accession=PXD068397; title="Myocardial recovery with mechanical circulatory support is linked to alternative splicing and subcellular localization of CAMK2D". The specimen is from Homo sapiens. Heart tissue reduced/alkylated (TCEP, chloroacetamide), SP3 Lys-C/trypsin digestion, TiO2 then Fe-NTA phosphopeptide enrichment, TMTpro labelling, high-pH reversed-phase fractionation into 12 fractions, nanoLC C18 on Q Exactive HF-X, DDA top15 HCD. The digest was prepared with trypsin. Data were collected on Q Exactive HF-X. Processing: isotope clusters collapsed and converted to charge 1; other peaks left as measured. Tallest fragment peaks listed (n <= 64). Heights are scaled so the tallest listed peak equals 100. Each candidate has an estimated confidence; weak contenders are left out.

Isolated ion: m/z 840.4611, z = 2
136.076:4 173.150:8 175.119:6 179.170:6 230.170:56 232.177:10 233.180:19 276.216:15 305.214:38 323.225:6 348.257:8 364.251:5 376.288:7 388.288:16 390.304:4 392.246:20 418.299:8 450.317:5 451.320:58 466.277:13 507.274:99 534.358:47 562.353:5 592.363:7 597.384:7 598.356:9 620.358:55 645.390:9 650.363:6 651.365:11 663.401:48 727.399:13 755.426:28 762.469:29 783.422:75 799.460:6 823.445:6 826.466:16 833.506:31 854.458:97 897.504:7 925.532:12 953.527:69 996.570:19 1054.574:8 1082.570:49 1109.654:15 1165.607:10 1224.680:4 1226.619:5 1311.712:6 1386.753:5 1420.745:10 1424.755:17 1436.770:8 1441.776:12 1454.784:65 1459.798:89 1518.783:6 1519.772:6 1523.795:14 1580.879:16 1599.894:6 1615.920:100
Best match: [TMTpro]-SDLYAVEM[Oxidation]K[TMTpro] (prob. 99%)
PTMs: a TMTpro tag on the N-terminus, oxidation on M8 and a TMTpro tag on K9 | Mass error: -1.2 ppm | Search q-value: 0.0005 | Source protein: Omega-amidase NIT2 (NIT2, Q9NQR4) | Residues: 266-274 | Observed mass: 1678.908 Da | Stretches of unproven order: none
What each peak is:
507.27 b2
854.46 b5
783.42 b4
953.53 b6
451.32 y1
620.36 b3
1082.57 b7
663.40 y3-64
534.36 y2-64
305.21 intact tag
833.51 y5-64
762.47 y4-64
755.43 a4
392.25 b1
996.57 y6-64
826.47 y4
1109.65 y7-64
727.40 y3
925.53 a6
1165.61 b8-64
598.36 y2
1054.57 a7
592.36 a3
897.50 y5
364.25 a1
1224.68 y8-64
136.08 imm. Y